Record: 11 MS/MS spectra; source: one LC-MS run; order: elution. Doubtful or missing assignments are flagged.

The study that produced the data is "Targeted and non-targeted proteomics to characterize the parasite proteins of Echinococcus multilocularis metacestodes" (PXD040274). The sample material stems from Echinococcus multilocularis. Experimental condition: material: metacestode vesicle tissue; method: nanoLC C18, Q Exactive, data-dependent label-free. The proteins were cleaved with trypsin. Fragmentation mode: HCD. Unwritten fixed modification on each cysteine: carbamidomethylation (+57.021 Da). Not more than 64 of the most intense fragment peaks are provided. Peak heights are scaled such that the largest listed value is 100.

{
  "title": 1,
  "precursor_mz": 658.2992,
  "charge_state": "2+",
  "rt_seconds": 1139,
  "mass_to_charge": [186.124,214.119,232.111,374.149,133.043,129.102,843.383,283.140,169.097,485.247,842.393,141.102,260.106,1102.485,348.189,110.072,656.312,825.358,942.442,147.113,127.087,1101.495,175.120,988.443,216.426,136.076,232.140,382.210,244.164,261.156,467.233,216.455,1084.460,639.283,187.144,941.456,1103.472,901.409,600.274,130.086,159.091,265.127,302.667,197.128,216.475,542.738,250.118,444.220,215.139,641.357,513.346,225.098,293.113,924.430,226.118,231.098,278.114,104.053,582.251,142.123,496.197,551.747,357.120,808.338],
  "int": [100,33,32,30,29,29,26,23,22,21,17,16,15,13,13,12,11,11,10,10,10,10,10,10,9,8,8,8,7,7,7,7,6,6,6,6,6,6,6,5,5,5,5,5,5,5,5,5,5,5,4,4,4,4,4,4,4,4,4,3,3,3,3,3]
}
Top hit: NVCVWGN[Deamidated]HSNK
Estimated confidence: low, 60%
Not ruled out: NVCVWGNHSNK as its M+1 isotope (very low, 25%)
The 1 Da shift has two readings: isotope or deamidation.
Taxon: Echinococcus multilocularis
Fragment ions (top candidate):
110.072	immonium H
129.102	y1-18
130.086	y1-17
133.043	immonium C(cam)
147.113	y1
159.091	immonium W
186.124	a2
214.119	b2
225.098	internal HS
232.111	internal VC-28
260.106	internal VC
261.156	y2
348.189	y3
357.120	b3-17
374.149	b3
467.233	y4-18
485.247	y4
496.197	internal WGN[Deamidated]H
542.738	y9-18(2+)
600.274	y5
639.283	y6-18
825.358	y7-18
843.383	y7
924.430	y8-18
942.442	y8
1084.460	y9-18
1102.485	y9

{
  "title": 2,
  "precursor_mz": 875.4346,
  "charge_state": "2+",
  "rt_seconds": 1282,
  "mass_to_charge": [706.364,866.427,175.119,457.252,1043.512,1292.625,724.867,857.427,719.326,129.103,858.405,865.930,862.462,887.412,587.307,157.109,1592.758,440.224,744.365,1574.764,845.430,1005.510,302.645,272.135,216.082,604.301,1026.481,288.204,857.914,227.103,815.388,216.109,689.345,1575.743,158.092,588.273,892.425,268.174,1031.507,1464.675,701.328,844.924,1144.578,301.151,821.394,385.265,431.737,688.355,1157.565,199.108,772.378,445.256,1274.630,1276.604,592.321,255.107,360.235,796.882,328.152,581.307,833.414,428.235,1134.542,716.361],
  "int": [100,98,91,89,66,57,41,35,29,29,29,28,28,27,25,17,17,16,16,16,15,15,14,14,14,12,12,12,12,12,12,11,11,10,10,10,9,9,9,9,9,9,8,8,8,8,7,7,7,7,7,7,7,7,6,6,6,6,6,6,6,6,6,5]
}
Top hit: RKGDSAEIADNFGVNR as its M+1 isotope
Estimated confidence: high, 99%
Taxon: Echinococcus multilocularis
Fragment ions:
157.109	y1-18
158.092	y1-17
175.119	y1
268.174	b2-17
272.135	y2-17
301.151	internal KGD
440.224	b4-17
445.256	y4
457.252	b4
592.321	y5
689.345	y6-17
706.364	y6
744.365	b7
796.882	y15(2+)
821.394	y7
865.930	p-18(2+)
866.427	p-17(2+)
892.425	y8
1005.510	y9
1026.481	b10-17
1043.512	b10
1134.542	y10
1157.565	b11
1292.625	y12
1464.675	y14
1574.764	b15
1575.743	y15-17
1592.758	y15

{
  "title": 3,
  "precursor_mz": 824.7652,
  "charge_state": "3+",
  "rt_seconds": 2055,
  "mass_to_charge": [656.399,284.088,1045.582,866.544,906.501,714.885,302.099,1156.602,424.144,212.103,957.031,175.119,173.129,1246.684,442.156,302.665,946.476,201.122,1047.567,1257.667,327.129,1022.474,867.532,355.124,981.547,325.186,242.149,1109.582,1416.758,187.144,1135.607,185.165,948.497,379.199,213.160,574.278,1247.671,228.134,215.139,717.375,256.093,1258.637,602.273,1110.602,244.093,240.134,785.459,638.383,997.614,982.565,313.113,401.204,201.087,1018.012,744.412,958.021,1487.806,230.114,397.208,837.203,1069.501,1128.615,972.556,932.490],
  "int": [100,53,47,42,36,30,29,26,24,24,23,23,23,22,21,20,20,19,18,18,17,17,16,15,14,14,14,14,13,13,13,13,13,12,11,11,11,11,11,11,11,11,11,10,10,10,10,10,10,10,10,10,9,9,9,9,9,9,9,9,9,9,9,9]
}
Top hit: EGDASVTPNIAGLHQDPLPPTTIK as its M+1 isotope
Estimated confidence: fairly high, 90%
Taxon: Echinococcus multilocularis
Fragment ions:
242.149	internal IAG
244.093	internal GDA
284.088	b3-18
302.099	b3
325.186	internal PNI
355.124	b4-18
397.208	internal PPTT
442.156	b5-18
638.383	y6-18
656.399	y6
744.412	y14(2+)
866.544	y8
906.501	y17(2+)
948.497	y18-17(2+)
957.031	y18(2+)
981.547	y9
1246.684	y11
1416.758	y13
1487.806	y14

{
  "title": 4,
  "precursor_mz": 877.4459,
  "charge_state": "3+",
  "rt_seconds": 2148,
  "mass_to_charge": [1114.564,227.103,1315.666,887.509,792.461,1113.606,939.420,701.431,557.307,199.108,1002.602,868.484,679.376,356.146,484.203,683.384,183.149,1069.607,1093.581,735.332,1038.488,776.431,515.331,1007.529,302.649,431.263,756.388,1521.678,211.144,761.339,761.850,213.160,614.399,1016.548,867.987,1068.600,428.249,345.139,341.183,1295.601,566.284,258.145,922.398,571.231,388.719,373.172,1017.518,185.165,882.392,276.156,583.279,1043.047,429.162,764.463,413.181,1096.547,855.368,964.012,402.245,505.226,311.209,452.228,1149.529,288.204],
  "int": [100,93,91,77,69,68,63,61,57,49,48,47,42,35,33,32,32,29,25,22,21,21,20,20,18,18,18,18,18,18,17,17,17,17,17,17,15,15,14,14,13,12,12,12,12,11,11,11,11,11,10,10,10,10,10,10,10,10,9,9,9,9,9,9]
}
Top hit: TGADVTASGPLFQQRPYPSPGDVLR as its M+1 isotope
Estimated confidence: medium, 80%
Fragment ions:
288.204	y2
345.139	b4
756.388	b15-18(2+)
964.012	y17(2+)
1007.529	y18(2+)
1043.047	y19(2+)
1093.581	y20(2+)

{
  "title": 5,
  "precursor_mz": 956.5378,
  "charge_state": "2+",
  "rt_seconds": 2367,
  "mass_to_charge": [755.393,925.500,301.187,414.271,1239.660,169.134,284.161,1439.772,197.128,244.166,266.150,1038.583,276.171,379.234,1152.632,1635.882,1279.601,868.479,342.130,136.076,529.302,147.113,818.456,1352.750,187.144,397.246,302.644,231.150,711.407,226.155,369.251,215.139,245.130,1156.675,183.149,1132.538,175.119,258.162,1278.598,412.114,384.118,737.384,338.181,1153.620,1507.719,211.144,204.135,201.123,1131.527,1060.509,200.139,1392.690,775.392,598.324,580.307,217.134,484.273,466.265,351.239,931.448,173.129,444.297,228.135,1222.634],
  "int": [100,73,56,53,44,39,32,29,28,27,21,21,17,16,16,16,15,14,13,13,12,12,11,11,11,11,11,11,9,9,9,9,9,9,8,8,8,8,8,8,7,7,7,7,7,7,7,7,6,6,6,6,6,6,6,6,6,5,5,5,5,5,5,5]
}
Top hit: KFPVSISNLGLPEDIGPK as its M+1 isotope
Estimated confidence: high, 99%
Taxon: Echinococcus multilocularis
Fragment ions:
147.113	y1
169.134	internal PV-28
173.129	internal SI-28
183.149	internal LP-28
197.128	internal PV
200.139	internal NL-28
201.123	internal SI
211.144	internal LP
217.134	internal FP-28
226.155	y2-18
228.135	internal NL
244.166	y2
245.130	internal FP
258.162	b2-18
276.171	b2
284.161	y3-17
301.187	y3
342.130	internal PED
397.246	y4-17
414.271	y4
529.302	y5
598.324	internal PVSISN
737.384	y7-18
755.393	y7
818.456	y16(2+)
868.479	y8
925.500	y9
1038.583	y10
1152.632	y11
1156.675	b11
1222.634	y12-17
1239.660	y12
1352.750	y13
1439.772	y14

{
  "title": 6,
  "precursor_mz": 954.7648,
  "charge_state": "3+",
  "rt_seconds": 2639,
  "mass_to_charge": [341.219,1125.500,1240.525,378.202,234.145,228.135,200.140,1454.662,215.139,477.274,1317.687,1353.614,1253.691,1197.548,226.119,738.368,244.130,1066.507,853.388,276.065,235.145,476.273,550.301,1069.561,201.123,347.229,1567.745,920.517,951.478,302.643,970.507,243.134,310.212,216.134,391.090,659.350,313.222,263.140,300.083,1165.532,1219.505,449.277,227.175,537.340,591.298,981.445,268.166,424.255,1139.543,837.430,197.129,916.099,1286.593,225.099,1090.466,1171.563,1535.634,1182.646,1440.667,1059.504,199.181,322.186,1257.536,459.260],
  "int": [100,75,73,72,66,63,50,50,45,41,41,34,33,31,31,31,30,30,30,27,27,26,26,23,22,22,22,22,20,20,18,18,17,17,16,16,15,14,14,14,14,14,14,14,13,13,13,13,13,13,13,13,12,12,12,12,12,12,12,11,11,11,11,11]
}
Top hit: DCDKSHSFLESLDKMDNVFDELSK as its M+3 isotope
Estimated confidence: high, 99%
Taxon: Echinococcus multilocularis
Fragment ions:
216.134	y2-18
234.145	y2
276.065	b2
347.229	y3
391.090	b3
476.273	y4
591.298	y5
738.368	y6
837.430	y7
951.478	y8
1066.507	y9
1090.466	b9
1197.548	y10
1219.505	b10
1440.667	y12

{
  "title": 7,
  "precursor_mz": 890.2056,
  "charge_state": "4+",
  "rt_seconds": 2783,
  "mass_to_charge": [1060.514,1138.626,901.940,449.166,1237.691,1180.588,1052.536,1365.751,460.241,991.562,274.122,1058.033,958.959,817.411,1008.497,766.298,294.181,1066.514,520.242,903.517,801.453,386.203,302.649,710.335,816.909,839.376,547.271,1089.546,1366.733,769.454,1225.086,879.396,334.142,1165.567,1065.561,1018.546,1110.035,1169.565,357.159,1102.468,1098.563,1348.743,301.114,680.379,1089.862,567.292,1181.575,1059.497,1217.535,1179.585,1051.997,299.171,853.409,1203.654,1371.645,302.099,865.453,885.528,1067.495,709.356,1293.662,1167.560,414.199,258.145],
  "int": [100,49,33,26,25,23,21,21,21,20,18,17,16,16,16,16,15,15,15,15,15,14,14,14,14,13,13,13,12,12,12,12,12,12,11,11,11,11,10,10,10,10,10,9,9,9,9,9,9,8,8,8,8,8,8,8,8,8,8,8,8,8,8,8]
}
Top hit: LCPPVLGQLTM[Oxidation]DVVVNPPRPGEPSFEQFSAEK as its M+3 isotope
Estimated confidence: fairly high, 90%
Taxon: Echinococcus multilocularis
Fragment ions:
258.145	y2-18
274.122	b2
567.292	b5
680.379	b6
709.356	y6
853.409	y15(2+)
865.453	b8
901.940	y16(2+)
958.959	y17(2+)
1008.497	y18(2+)
1058.033	y19(2+)
1098.563	y20-18(2+)
1169.565	y10

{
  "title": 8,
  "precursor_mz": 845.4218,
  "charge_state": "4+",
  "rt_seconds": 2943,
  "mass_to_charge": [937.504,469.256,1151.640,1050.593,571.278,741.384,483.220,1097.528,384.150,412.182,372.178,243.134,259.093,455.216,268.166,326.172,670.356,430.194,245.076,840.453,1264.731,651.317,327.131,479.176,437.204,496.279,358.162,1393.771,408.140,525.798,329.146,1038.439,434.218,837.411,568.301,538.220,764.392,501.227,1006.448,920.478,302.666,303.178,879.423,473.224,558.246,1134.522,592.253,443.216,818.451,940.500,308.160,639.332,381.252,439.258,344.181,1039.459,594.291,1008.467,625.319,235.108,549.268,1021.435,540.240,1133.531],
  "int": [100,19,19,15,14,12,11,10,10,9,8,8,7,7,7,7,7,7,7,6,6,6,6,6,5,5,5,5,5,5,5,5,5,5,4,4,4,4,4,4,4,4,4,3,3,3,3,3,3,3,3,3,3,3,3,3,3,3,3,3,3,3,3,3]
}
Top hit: DVNTAGPNDPGIIDEYALEELTLPVAVHMQR as its M+1 isotope
Estimated confidence: fairly high, 95%
Not ruled out: DVNTAGPN[Deamidated]DPGIIDEYALEELTLPVAVHMQR (very low, 5%)
The 1 Da shift has two readings: isotope or deamidation.
Taxon: Echinococcus multilocularis
Fragment ions (top candidate):
235.108	internal YA
243.134	internal LE
245.076	internal DE
259.093	internal EE
268.166	internal PGI
303.178	y2
326.172	internal ELT-18
327.131	internal PND
329.146	b3
344.181	internal ELT
358.162	internal IDE
372.178	internal LEE
381.252	internal PGII
384.150	internal GPND
408.140	internal DEY
412.182	b4-18
430.194	b4
434.218	y3
443.216	internal ALEE
469.256	y8(2+)
473.224	internal EELT
479.176	internal DEYA
483.220	b5-18
496.279	internal PGIID
501.227	b5
525.798	y9(2+)
540.240	b6-18
571.278	y4
594.291	internal PNDPGI
625.319	internal PGIIDE
741.384	y6
818.451	y14(2+)
840.453	y7
920.478	y8-17
937.504	y8
1050.593	y9
1133.531	b12-18
1151.640	y10
1264.731	y11
1393.771	y12

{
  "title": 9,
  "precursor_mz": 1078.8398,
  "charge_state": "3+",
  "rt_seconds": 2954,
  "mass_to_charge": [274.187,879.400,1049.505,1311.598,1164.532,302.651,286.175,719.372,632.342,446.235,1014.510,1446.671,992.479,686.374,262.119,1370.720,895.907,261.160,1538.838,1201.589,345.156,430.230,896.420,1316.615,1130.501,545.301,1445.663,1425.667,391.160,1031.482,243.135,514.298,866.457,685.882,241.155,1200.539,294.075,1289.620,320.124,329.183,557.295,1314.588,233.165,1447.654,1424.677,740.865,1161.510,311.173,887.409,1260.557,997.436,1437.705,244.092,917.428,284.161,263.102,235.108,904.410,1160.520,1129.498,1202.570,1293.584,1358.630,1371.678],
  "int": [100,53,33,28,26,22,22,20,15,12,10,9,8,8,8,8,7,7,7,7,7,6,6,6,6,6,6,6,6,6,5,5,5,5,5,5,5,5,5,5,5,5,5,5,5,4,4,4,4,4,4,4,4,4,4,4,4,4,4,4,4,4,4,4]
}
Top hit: SVVFNEFQHLDEFNTLFDGICSSVGDVR as its M+3 isotope
Estimated confidence: medium, 80%
Not ruled out: SVVFNEFQHLDEFN[Deamidated]TLFDGICSSVGDVR as its M+2 isotope (very low, 15%)
The 1 Da shift has two readings: isotope or deamidation.
Taxon: Echinococcus multilocularis
Fragment ions (top candidate):
233.165	internal LF-28
235.108	internal FD-28
244.092	internal NE
261.160	internal LF
262.119	internal FN
263.102	internal FD
274.187	y2
286.175	b3
311.173	internal NTL-18
320.124	internal FDG
329.183	internal NTL
391.160	internal FNE
446.235	y4
545.301	y5
632.342	y6
719.372	y7
879.400	y8
895.907	b15-17(2+)
904.410	b15(2+)
992.479	y9
1031.482	y10-18
1049.505	y10
1164.532	y11
1201.589	b10
1293.584	y12-18
1311.598	y12
1316.615	b11
1424.677	y13
1445.663	b12
1446.671	b12 13C

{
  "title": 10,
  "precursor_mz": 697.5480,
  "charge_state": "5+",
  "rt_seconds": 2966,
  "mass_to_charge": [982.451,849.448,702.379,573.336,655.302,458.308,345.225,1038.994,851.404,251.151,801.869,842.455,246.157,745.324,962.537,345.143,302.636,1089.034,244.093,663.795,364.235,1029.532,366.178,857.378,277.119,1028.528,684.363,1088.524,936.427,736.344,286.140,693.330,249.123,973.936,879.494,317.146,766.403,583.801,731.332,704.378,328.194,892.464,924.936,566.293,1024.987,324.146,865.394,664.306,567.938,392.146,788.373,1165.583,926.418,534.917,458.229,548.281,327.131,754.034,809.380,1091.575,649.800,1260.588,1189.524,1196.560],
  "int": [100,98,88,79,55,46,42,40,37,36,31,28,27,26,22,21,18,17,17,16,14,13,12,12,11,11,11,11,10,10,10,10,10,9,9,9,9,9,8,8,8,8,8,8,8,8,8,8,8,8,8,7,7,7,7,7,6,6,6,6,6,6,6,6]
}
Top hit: LHDSIQDENHHYLVFDLVTGGELFEDIVAR as its M+2 isotope
Estimated confidence: high, 99%
Taxon: Echinococcus multilocularis
Fragment ions:
244.093	internal QD
246.157	y2
249.123	internal FE-28
251.151	b2
277.119	internal FE
345.143	internal TGGE
345.225	y3
366.178	b3
392.146	internal FED
458.308	y4
534.917	b13(3+)
548.281	b5-18
566.293	b5
567.938	b14(3+)
573.336	y5
655.302	b16(3+)
663.795	b11(2+)
684.363	y6-18
702.379	y6
745.324	b12(2+)
801.869	b13(2+)
809.380	b7
849.448	y7
851.404	b14(2+)
924.936	b15(2+)
962.537	y8
973.936	b16-17(2+)
982.451	b16(2+)
1038.994	b17(2+)
1088.524	b18(2+)
1089.034	b18(2+) 13C
1091.575	y9
1189.524	b10
1260.588	b22(2+)

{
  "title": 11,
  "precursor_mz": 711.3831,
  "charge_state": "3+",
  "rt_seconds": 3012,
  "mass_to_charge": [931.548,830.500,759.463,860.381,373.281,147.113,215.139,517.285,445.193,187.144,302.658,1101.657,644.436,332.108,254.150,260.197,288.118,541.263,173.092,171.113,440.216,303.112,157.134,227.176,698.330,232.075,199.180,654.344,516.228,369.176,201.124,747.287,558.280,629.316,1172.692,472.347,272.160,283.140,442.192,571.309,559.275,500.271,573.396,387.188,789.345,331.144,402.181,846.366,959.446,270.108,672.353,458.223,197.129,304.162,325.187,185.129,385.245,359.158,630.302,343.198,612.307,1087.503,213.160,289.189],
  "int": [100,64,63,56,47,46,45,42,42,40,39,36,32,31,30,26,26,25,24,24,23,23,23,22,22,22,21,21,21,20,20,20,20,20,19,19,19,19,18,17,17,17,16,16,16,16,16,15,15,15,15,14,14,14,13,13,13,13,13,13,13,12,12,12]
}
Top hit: ITDDIACAVAGITADATVLIK as its M+1 isotope
Estimated confidence: high, 99%
Taxon: Echinococcus multilocularis
Fragment ions:
147.113	y1
157.134	internal IA-28
171.113	internal AV
173.092	internal TA
185.129	internal IA
187.144	y3(2+)
197.129	b2-18
199.180	internal LI-28
201.124	internal TV
213.160	internal VL
215.139	b2
227.176	internal LI
232.075	internal AC
254.150	internal GIT-18
260.197	y2
270.108	internal TAD-18
272.160	internal GIT
288.118	internal TAD
303.112	internal ACA
331.144	internal CAV
332.108	internal TDD
343.198	internal AGIT
359.158	internal TADA
373.281	y3
385.245	internal ATVL
387.188	internal DATV
402.181	internal ACAV
445.193	b4
472.347	y4
558.280	b5
573.396	y5
629.316	b6
644.436	y6
759.463	y7
789.345	b7
830.500	y8
860.381	b8
931.548	y9
959.446	b9
1087.503	b11
1101.657	y11
1172.692	y12